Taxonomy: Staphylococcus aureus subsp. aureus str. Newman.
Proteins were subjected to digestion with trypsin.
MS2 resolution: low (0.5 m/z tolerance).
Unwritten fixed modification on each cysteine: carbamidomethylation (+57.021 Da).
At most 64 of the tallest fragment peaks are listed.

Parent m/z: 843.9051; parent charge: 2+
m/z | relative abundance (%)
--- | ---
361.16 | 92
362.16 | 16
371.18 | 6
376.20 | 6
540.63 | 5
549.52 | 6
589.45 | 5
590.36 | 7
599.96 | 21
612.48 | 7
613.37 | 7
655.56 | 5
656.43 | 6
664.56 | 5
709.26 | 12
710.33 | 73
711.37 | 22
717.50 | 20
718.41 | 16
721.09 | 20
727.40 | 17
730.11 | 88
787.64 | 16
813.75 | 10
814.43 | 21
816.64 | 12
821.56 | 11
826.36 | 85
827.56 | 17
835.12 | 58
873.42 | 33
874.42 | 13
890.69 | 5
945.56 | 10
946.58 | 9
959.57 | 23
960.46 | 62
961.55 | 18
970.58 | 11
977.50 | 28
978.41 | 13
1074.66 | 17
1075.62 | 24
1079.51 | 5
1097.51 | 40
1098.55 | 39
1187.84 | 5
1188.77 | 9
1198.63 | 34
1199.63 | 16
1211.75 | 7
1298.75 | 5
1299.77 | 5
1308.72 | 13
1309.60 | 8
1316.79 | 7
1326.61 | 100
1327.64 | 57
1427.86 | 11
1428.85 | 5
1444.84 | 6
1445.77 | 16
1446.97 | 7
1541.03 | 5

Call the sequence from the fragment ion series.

The 2+ precursor ion, m/z 843.9051, has neutral mass 1685.796 Da.

y series read C-terminus first; origin at water plus a proton (19.018):
y2 361.16: +342.14 = possibly R + W (order not shown)
y(n) 710.33: +349.17 = possibly W + Y (order not shown)
y(n) 873.42: +163.09 = Y
y(n) 960.46: +87.04 = S
y(n) 1097.51: +137.05 = H
y(n) 1198.63: +101.12 = T
Gap between the last y ion and the whole peptide (MH+): 488.17 = unidentified residues

b series (read from the N-terminus; start 1.007, a proton):
b(n) 376.20: +375.19 = unidentified residues
b(n) 590.36: +214.16 = possibly D + V, or L/I + T (order not shown)
b(n) 727.40: +137.04 = H
b(n) 814.43: +87.03 = S
b(n) 977.50: +163.07 = Y
b(n) 1074.66: +97.16 = P
b(n) 1211.75: +137.09 = H
b(n) 1326.61: +114.86 = D
From the final b ion to the whole peptide (MH+ minus water): 342.18 = possibly R + W (order not shown)

From b 376.20, y 1198.63 and the neutral mass: 112.98 = L/I

These singly charged ions give only part of the sequence: {375.19}LTHSYPHD{342.14}. Any L could be I.

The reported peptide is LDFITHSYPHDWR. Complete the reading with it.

- LDF: calculated 375.179, observed 375.19
- WR: calculated 342.180, observed 342.14
The whole peptide comes to 1685.795 Da, against 1685.796 measured.

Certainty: firm, 99%
Matched peaks:
* 361.16 = y2
* 362.16 = y2 iso1
* 376.20 = b3
* 549.52 = y8++
* 590.36 = b5
* 599.96 = y9++
* 656.43 = y10++
* 710.33 = y5
* 711.37 = y5 iso1
* 721.09 = y11-H2O++
* 727.40 = b6
* 730.11 = y11++
* 787.64 = y12++
* 814.43 = b7
* 835.12 = prec-H2O++
* 873.42 = y6
* 874.42 = y6 iso1
* 959.57 = b8-H2O
* 960.46 = y7
* 961.55 = y7 iso1
* 977.50 = b8
* 978.41 = b8 iso1
* 1074.66 = b9
* 1079.51 = y8-H2O
* 1097.51 = y8
* 1198.63 = y9
* 1199.63 = y9 iso1
* 1211.75 = b10
* 1308.72 = b11-H2O
* 1309.60 = b11-H2O iso1
* 1326.61 = b11
* 1327.64 = b11 iso1